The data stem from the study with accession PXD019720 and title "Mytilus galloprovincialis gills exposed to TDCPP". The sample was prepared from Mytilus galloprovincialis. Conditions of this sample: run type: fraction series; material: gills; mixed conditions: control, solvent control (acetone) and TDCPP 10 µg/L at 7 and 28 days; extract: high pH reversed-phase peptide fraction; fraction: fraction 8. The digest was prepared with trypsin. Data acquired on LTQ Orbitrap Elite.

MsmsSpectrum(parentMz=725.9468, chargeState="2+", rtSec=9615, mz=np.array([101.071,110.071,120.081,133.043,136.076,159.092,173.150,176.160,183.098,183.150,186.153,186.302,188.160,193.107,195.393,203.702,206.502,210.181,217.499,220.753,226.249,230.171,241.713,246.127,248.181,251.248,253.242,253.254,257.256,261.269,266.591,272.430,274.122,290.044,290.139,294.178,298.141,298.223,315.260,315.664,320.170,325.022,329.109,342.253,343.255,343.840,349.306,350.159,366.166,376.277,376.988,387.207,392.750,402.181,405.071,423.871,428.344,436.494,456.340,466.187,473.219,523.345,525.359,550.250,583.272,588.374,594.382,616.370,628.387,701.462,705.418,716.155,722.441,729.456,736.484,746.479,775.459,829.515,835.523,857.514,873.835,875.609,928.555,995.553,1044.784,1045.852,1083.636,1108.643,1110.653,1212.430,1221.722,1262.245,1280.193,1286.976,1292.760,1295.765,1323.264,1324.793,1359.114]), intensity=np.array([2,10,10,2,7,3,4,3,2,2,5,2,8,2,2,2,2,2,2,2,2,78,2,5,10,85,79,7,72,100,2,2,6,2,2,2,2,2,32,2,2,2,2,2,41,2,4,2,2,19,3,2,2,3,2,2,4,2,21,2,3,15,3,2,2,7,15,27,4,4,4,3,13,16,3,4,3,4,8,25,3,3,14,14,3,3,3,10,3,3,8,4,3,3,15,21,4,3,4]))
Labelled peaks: [(376.28, "y1 +K(tmt)"), (523.35, "y2 +F"), (594.38, "y3 +A"), (722.44, "y4 +Q"), (835.52, "y5 +L"), (995.55, "y6 +C(cam)"), (1108.64, "y7 +I"), (343.26, "b1 +(tmt)-I"), (456.34, "b2 +I"), (616.37, "b3 +C(cam)"), (729.46, "b4 +L"), (857.51, "b5 +Q"), (928.56, "b6 +A"), (705.42, "y4-NH3"), (315.26, "a1"), (428.34, "a2"), (588.37, "a3"), (701.46, "a4"), (829.52, "a5"), (387.21, "int. IC(cam)L"), (402.18, "int. C(cam)LQ"), (473.22, "int. C(cam)LQA"), (101.07, "immonium Q"), (120.08, "immonium F"), (133.04, "immonium C(cam)"), (230.17, "tag ion")]
Interpretation: (tmt)-IIC(cam)LQAFK(tmt)
Probability: 99%
Mods: a TMT 6/10/11-plex tag on the N-terminus, carbamidomethylation on C3 and a TMT 6/10/11-plex tag on K8
Formula: C62[13C]8H117N13[15N]2O15S
Calculated monoisotopic mass: 1449.8783 Da
Error: +0.5 ppm
Share of listed intensity explained: 41%
Bond coverage: 7 of 7
From protein: NAD(P)H oxidase (H2O2-forming) (MGAL_10B003361, A0A8B6EV54)
Location: 833-840
Precursor neutral mass: 1449.879 Da